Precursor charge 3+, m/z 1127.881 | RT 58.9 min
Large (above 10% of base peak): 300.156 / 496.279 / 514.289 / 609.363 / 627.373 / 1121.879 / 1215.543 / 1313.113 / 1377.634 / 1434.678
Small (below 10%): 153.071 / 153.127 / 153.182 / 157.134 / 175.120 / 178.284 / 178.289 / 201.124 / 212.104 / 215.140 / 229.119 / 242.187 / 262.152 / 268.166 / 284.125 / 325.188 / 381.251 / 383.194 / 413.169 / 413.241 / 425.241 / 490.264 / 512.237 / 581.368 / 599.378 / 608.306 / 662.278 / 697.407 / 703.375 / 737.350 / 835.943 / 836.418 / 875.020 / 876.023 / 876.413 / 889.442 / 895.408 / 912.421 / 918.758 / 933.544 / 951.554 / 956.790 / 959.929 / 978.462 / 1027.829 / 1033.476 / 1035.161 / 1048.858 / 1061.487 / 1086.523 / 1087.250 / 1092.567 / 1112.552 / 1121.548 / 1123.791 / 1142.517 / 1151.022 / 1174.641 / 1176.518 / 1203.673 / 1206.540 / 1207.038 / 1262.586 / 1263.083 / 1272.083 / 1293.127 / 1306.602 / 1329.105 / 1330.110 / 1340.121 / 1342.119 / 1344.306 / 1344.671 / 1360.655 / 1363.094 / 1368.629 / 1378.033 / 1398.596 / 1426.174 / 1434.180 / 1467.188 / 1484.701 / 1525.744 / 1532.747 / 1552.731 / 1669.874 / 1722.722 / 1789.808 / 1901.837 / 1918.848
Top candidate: SLISMHGAWLSFSDAPLLDNAELHIEDNER as its M+1 isotope
Match confidence: 0.35
Not ruled out: another sequence or form (0.65)
Peak identities: [(175.120, "y1"), (662.278, "y5"), (912.421, "y7"), (889.442, "y15++"), (201.124, "b2"), (1121.548, "parent-H2O+++"), (1121.879, "parent-NH3+++")]

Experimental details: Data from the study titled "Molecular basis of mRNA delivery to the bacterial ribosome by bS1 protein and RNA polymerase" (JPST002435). Origin (species): Escherichia coli. Recorded for this sample: fraction: peptide SEC fraction 6. The protein sample was treated with trypsin for digestion. MS/MS on Orbitrap Fusion Lumos, fragmentation by HCD.